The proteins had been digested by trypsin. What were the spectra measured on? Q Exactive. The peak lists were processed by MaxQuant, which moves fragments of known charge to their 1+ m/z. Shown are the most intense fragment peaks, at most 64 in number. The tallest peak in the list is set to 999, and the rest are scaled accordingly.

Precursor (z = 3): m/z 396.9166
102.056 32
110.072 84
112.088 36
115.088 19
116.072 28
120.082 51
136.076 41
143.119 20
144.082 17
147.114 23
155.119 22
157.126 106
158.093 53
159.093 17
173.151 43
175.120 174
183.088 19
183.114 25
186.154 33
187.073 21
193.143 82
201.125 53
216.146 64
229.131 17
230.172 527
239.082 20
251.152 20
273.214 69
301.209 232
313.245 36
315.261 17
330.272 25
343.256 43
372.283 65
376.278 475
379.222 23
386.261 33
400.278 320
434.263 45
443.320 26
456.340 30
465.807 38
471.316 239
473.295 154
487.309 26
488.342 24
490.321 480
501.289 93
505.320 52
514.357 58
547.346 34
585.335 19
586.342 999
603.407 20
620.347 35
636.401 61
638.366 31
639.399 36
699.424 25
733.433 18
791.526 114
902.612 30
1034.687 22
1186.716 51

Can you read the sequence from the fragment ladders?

The precursor at m/z 396.9166 with charge 3+ has a neutral mass of 1187.728 Da.

y ions read from the C-terminal end; the starting point is water plus a proton (19.018):
y1 376.278: +357.260 = K(+229.16)
y2 490.321: +114.043 = N
y3 603.407: +113.086 = L/I
Gap between the last y ion and the whole peptide (MH+): 585.33 = residues left unassigned

From the N-terminus, the b series, with one proton (1.007) as its origin:
b1 301.209: +300.202 = A with the terminal +229.16
b2 400.278: +99.069 = V
b3 471.316: +71.038 = A
b4 586.342: +115.026 = D
b5 699.424: +113.082 = L/I
Interval from the last b ion to the full peptide (MH+ less H2O): 471.30 = a gap, perhaps K(+229.16) + N

For the matched peptide, [+229.1629]-AVADINK[+229.1629], the calculated mass is 1187.728 Da. Telling L from I takes more than these masses.

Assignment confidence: firm, 99%
Assignments: 586.342 (b4+), 230.172 (intact tag), 490.321 (y2+), 376.278 (y1+), 400.278 (b2+), 471.316 (b3+), 301.209 (b1+), 473.295 (y2-NH3+), 273.214 (a1+), 372.283 (a2+), 443.320 (a3+), 699.424 (b5+), 187.073 (internal AD), 603.407 (y3+)